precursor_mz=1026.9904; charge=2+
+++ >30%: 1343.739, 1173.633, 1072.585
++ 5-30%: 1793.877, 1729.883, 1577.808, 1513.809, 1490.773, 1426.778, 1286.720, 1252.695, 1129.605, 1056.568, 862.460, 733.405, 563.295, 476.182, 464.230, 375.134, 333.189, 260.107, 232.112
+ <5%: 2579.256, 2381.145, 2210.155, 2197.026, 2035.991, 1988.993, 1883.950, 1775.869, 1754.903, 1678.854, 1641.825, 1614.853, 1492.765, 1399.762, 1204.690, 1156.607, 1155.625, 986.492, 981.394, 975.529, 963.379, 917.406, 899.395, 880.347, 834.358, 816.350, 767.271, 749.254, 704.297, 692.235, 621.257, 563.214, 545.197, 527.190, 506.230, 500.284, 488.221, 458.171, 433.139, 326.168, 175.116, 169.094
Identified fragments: y10 at 1072.585, y11 at 1173.633, y13 at 1343.739, y7 at 733.405, a2 at 232.112, y4 at 464.230, b3 at 375.134, y15 at 1577.808, y15-CH4SO at 1513.809, y12 at 1286.720, b2 at 260.107, y14-CH4SO at 1426.778, y3 at 333.189, y14 at 1490.773, y5 at 563.295, y17-CH4SO at 1729.883, b4 at 476.182, y17 at 1793.877, y9 at 975.529, y16 at 1678.854, y16-CH4SO at 1614.853, y11-H2O at 1155.625, b6-H2O at 692.235, b9-CH4SO at 917.406, y11-NH3 at 1156.607, b5 at 563.214, b7 at 767.271, b4-H2O at 458.171, y17-H2O at 1775.869, b7-H2O at 749.254
Top hit: C[+57.0215]VDTSM[+15.9949]GLTPLEGLVMGTR (0.99)
Elemental formula: C84H145N23O30S3
Calculated mass: 2051.9690 Da
Mass error: -1.3 ppm
Share of listed intensity explained: 76%
Bonds covered: 13 of 18
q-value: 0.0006
Precursor neutral mass: 2051.966 Da
Order not shown by the fragments: C1-V2, L11-E12, G13-L14, G17-R19

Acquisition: Species: Enterobacter cloacae. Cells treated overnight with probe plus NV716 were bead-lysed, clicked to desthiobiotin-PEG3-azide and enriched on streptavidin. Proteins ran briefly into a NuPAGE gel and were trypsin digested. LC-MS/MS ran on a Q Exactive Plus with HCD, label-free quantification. Conditions of this sample: strain: ATCC 23355; material: cell lysate; extract: streptavidin enrichment of click-labelled proteins. Digestion: trypsin. The mass spectrometer used for acquisition was Q Exactive Plus. Where isotope peaks gave a fragment's charge, it was converted to its singly charged m/z.